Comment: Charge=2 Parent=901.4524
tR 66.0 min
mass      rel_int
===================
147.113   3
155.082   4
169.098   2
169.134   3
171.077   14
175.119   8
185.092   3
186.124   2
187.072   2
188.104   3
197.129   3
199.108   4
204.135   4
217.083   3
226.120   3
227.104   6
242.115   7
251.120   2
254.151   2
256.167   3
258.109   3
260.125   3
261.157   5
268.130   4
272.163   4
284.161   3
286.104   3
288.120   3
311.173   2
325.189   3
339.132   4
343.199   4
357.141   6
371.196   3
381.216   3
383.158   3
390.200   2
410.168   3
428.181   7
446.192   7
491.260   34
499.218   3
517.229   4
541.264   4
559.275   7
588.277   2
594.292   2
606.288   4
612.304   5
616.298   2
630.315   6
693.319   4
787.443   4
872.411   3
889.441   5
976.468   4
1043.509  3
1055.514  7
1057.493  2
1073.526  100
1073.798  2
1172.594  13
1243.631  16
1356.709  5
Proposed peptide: AN[+0.9840]TSALAVPSPVSN[+0.9840]SASAR
Conf.: 0.98
Formula: C74H124N22O30; Theoretical neutral mass: 1800.8854 Da; Explained intensity: 73%; Bond coverage: 12 of 18; Protein match: Laminin subunit beta-2 (LAMB2, P55268); Species: Homo sapiens; Precursor neutral mass: 1800.890 Da
Matched peaks:
* 1073.526 = y(11)
* 491.260 = y(5)
* 1243.631 = y(13)
* 1172.594 = y(12)
* 175.119 = y(1)
* 559.275 = b(6)
* 1055.514 = y(11)-H2O
* 446.192 = b(5)
* 428.181 = b(5)-H2O
* 357.141 = b(4)-H2O
* 630.315 = b(7)
* 612.304 = b(7)-H2O
* 1356.709 = y(14)
* 889.441 = y(9)
* 541.264 = b(6)-H2O
* 343.199 = int. SALA
* 693.319 = y(7)
* 976.468 = y(10)
* 606.288 = y(6)
* 272.163 = int. SAL
* 284.161 = int. VPS
* 256.167 = int. ALA
* 260.125 = a(3)
* 371.196 = int. SPVS
* 288.120 = b(3)
* 872.411 = y(9)-NH3
* 217.083 = int. N[+0.9840]T
* 169.134 = int. VP-CO
* 197.129 = int. VP
* 381.216 = int. VPSP
* 185.092 = int. PS
* 254.151 = int. SAL-H2O
* 588.277 = y(6)-H2O
* 187.072 = b(2)

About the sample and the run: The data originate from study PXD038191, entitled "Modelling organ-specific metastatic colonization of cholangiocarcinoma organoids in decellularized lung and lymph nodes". The sample material stems from Homo sapiens. Conditions of this sample: material: decellularized lung tissue. The peptides result from digestion with trypsin. MS instrument: Orbitrap Fusion Lumos | fragmentation: HCD.